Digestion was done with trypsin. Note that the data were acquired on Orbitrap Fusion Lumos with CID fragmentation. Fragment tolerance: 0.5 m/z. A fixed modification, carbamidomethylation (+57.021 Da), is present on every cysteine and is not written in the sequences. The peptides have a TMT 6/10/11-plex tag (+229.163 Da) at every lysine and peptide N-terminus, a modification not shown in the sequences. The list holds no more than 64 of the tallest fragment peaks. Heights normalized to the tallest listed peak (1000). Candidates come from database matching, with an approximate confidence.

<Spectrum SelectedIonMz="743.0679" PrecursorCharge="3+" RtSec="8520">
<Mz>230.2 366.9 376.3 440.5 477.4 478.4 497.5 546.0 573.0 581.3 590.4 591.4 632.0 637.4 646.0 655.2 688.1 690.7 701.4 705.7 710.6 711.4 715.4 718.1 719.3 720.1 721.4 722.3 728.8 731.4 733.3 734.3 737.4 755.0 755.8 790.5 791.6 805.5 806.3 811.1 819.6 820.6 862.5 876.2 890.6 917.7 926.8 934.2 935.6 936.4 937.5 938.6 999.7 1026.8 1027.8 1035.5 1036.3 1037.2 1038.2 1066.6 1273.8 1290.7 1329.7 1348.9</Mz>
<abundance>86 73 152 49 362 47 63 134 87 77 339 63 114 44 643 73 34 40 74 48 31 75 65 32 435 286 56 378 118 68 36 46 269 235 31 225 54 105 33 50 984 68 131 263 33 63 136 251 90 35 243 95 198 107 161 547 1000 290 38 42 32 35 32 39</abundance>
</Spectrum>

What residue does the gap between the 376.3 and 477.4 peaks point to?
Gap: 101.1 | Match: threonine (T) | Residue mass: 101.0

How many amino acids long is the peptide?
Residue count: 15.

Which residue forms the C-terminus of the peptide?
K = lysine.

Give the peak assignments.
- 819.6: b(12)(2+)
- 646.0: b(9)(2+)
- 719.3: b(10)(2+) or y(4)
- 477.4: y(2)
- 590.4: y(3)
- 737.4: p-18(3+)
- 876.2: b(13)(2+)
- 934.2: y(14)(2+)
- 937.5: y(6)
- 755.0: b(11)(2+)
- 790.5: y(5)
- 376.3: y(1)
- 926.8: b(14)(2+)
- 546.0: b(7)(2+)
- 862.5: b(5)-17
- 938.6: y(6)+i
- 581.3: b(8)(2+)
- 701.4: y(4)-18
- 366.9: b(4)(2+)
- 715.4: b(4)-17
- 591.4: y(3)+i
- 791.6: y(5)+i
- 440.5: b(5)(2+)
- 478.4: y(2)+i
- 1066.6: y(7)
- 1348.9: y(10)
- 1290.7: b(9)
- 890.6: y(13)(2+)

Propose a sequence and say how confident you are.
MSQRFPNAEFAEITK [secure, 99%]

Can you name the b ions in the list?
b4, b5, b7, b8, b9, b11, b12, b13 and b14.

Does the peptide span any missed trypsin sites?
The count is 1, after R4.

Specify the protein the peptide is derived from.
Albumin (Alb, P02770), residues 243 to 257.

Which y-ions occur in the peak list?
y1, y2, y3, y5, y6, y7, y10, y13 and y14.